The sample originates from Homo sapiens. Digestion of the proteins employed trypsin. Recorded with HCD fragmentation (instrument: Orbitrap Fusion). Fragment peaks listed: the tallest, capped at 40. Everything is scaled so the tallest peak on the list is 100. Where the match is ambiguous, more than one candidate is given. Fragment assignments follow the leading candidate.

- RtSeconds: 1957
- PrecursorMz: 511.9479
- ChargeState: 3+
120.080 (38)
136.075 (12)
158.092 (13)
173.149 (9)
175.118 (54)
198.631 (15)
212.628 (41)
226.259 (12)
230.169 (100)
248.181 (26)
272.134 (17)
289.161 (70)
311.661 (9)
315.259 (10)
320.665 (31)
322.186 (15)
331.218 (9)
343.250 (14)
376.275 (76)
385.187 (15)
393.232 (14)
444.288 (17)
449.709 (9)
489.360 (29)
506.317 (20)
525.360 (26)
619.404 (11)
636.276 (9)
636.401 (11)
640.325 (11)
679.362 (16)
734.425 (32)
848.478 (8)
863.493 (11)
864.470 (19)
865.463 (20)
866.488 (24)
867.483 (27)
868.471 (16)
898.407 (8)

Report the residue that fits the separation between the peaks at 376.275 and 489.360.
A difference of 113.085 is observed; it matches leucine or isoleucine (L/I), residue mass 113.084.

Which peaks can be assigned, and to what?
120.080 immonium F; 212.628 b1²⁺; 230.169 whole tag; 311.661 b3-H2O²⁺; 320.665 b3²⁺; 376.275 y1; 385.187 b4²⁺; 449.709 b5²⁺; 489.360 y2; 619.404 y3-NH3; 640.325 b3; 898.407 b5

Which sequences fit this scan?
(tmt)-H(cam)TDEEFLK(tmt)
Chance of being right: 90%

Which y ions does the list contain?
y1 and y2.

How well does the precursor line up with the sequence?
The expected m/z is 511.9486, making the error -1.4 ppm.